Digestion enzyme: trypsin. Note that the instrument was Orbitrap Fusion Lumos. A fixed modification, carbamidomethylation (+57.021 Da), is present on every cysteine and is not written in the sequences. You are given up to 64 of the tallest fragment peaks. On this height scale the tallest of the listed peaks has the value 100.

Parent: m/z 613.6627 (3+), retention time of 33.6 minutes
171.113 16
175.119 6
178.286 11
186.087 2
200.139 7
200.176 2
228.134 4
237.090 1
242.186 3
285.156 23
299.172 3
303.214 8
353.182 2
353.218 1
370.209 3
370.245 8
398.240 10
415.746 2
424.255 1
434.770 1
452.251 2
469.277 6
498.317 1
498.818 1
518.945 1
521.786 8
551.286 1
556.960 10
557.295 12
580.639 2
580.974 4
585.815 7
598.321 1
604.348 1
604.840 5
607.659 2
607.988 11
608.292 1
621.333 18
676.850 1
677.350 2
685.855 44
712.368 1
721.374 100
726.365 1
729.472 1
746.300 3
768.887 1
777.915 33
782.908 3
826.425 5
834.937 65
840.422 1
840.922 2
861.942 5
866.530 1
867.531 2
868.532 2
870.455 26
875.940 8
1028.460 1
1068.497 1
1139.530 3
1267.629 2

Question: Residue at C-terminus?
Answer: R = arginine.

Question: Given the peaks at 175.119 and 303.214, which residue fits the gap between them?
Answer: The spacing comes out at 128.095. That corresponds to lysine (K), residue mass 128.095.

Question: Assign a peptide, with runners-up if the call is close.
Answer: VANLAEAQPDREIEKR (0.99)

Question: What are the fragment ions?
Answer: y1 +R 175.12; y2 +K 303.21; y6 2+ 415.75; y8 2+ +PD 521.79; y9 2+ +Q 585.82; y10 2+ +A 621.33; y11 2+ +E 685.86; y12 2+ +A 721.37; y13 2+ +L 777.92; y13 3+ 518.95; y14 2+ +N 834.94; y14 3+ 556.96; y15 2+ +A 870.46; y15 3+ 580.64; b2 +VA 171.11; b3 +N 285.16; b4 +L 398.24; b5 +A 469.28; b6 +E 598.32; b14 2+ 768.89; y11-H2O 2+ 676.85; y12-H2O 2+ 712.37; y14-NH3 2+ 826.43; y15-NH3 2+ 861.94; b5-NH3 452.25; a4 370.25; parent-H2O 3+ 607.66; parent-NH3 3+ 607.99; AN internal 186.09; NL-CO internal 200.14; NL internal 228.13; ANL internal 299.17; ANLA internal 370.21; y14 3+ 13C 557.30; y15 3+ 13C 580.97; y11-H2O 2+ 13C 677.35